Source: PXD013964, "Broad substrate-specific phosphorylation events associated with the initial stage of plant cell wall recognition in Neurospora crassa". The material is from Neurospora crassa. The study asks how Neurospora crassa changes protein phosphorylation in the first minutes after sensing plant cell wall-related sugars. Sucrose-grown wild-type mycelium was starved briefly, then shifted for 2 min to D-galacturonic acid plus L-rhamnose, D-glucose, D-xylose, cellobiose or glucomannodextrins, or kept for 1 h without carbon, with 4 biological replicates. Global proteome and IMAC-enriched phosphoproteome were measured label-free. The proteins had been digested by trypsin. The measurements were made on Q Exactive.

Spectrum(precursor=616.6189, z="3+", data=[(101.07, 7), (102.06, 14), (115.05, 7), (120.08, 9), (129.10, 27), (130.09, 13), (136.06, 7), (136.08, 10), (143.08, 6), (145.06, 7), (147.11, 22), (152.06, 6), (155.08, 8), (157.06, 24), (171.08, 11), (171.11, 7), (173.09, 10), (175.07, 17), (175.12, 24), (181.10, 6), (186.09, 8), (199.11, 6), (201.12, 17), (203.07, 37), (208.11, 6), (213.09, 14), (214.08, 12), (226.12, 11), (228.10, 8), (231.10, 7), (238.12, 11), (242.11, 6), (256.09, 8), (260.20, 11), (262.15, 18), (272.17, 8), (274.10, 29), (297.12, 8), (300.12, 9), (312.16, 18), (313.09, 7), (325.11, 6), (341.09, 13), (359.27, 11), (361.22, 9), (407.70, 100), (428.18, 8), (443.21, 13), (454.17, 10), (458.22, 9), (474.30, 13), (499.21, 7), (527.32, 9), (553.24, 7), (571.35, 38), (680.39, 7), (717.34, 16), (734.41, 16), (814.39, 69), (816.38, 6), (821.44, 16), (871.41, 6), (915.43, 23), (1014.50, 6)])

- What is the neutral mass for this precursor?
  1846.835 Da, calculated as (m/z − 1.00728) × 3.

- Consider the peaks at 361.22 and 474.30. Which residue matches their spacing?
  The gap amounts to 113.08; the matching residue is leucine or isoleucine (L/I) at residue mass 113.08.

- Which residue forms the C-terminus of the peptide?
  Arginine [R].

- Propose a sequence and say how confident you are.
  * SDAATASTEVTPY(+79.97)LVSR - 0.99

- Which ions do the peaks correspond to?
  407.70 is y6²⁺, 814.39 is y6, 203.07 is b2, 274.10 is b3, 175.12 is y1, 915.43 is y7, 262.15 is y2, 201.12 is internal VT, 175.07 is a2, 717.34 is y5, 102.06 is Imm-E, 213.09 is internal TE-H2O, 474.30 is y4, 341.09 is internal PY(+79.97), 173.09 is internal AT, 454.17 is internal PY(+79.97)L, 136.08 is Imm-Y, 458.22 is y7²⁺, 361.22 is y3, 155.08 is internal AT-H2O, 428.18 is b5-H2O, 256.09 is b3-H2O, 553.24 is internal PY(+79.97)LV, 313.09 is internal PY(+79.97)-CO, 171.11 is internal TP-CO, 499.21 is b6-H2O, 231.10 is internal TE, 143.08 is internal AA, 1014.50 is y8, 199.11 is internal TP, 181.10 is internal TP-H2O

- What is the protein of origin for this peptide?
  non-specific serine/threonine protein kinase (stk-57, V5IM78), residues 677 to 693.

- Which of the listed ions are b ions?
  b2 and b3.

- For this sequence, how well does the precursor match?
  The error is -0.1 ppm, given a calculated m/z of 616.6189.

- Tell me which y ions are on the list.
  y1, y2, y3, y4, y5, y6, y7 and y8.